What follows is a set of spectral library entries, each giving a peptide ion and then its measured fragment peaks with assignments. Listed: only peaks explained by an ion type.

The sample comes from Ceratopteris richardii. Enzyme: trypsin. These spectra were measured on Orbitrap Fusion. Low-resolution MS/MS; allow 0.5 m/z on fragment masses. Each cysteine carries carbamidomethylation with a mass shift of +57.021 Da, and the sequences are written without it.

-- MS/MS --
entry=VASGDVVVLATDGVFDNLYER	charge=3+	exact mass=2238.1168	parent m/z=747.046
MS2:
467.25 38 y3
478.97 26 y7++
529.30 21 b6
556.99 18 y9++
628.37 32 b7
642.67 35 b14++
694.36 31 y5
695.18 18 y5 13C
727.37 33 b8
728.24 18 b8 13C
809.38 32 y6
840.41 45 b9
841.44 16 b9 13C
887.12 61 b18++
911.51 19 b10
956.43 100 y7
957.41 73 y7 13C
968.74 27 b19++
1035.21 26 y19++
1112.55 25 y9
1184.53 33 b13
1185.54 26 b13 13C
Reliability: secure, 99%

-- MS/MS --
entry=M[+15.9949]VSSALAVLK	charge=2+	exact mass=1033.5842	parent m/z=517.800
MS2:
219.02 23 a2
247.10 22 b2
260.20 5 y2
334.16 6 b3
359.27 7 y3
393.27 45 a4
430.39 7 y4
474.20 5 b5-H2O
508.95 100 precursor-H2O++
543.32 7 y5
614.39 4 y6
701.37 19 y7
702.46 6 y7 13C
775.38 5 b8
788.50 93 y8
789.41 35 y8 13C
888.37 5 b9
Reliability: secure, 99%